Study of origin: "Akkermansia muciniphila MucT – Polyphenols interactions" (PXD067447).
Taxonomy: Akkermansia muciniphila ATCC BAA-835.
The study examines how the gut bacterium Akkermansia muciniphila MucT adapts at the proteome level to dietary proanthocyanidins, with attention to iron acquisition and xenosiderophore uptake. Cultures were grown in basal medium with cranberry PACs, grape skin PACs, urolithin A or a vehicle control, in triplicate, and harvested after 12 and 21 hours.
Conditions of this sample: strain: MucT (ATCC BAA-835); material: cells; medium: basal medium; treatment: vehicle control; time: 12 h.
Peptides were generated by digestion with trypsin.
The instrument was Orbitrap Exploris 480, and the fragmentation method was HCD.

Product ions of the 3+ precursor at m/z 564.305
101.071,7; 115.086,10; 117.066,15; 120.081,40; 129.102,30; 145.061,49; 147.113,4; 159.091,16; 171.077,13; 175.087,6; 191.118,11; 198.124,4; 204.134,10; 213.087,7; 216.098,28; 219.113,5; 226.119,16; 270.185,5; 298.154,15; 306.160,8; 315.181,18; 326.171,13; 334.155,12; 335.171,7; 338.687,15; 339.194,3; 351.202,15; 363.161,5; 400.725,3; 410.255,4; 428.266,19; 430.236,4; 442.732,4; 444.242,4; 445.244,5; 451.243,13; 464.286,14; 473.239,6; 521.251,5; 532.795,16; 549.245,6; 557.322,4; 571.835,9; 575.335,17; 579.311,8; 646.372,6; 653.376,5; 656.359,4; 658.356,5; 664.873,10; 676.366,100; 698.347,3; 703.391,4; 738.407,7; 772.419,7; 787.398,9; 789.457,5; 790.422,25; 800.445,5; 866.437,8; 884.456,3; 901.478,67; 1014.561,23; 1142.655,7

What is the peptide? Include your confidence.
1) SGAFWKLPQPDLFGK	0.99

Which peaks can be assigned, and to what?
101.071 is imm Q, 117.066 is a2, 120.081 is imm F, 129.102 is y1-H2O, 145.061 is b2, 147.113 is y1, 159.091 is imm W, 191.118 is AF-CO internal, 198.124 is PQ-CO internal, 204.134 is y2, 213.087 is PD internal, 216.098 is b3, 219.113 is AF internal, 226.119 is PQ internal, 306.160 is FW-CO internal, 315.181 is WK internal, 326.171 is PDL internal, 334.155 is FW internal, 338.687 is y6^2, 351.202 is y3, 428.266 is WKL internal, 442.732 is y8-NH3^2, 444.242 is b8^2, 451.243 is y8^2, 464.286 is y4, 473.239 is PDLF internal, 521.251 is a5, 549.245 is b5, 571.835 is y10^2, 575.335 is FWKL internal, 579.311 is y5, 656.359 is y11-NH3^2, 658.356 is y6-H2O, 664.873 is y11^2, 676.366 is y6, 698.347 is PQPDLF internal, 738.407 is y12^2, 772.419 is b7-H2O, 787.398 is y7-NH3, 790.422 is b7, 884.456 is y8-NH3, 901.478 is y8, 1014.561 is y9, 1142.655 is y10

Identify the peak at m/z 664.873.
The signal at m/z 664.873 corresponds to y11^2, namely the last 11 residues (WKLPQPDLFGK), charge 2+.

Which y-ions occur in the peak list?
y1, y2, y3, y4, y5, y6, y8, y9, y10, y11 and y12.

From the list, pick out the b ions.
b2, b3, b5, b7 and b8.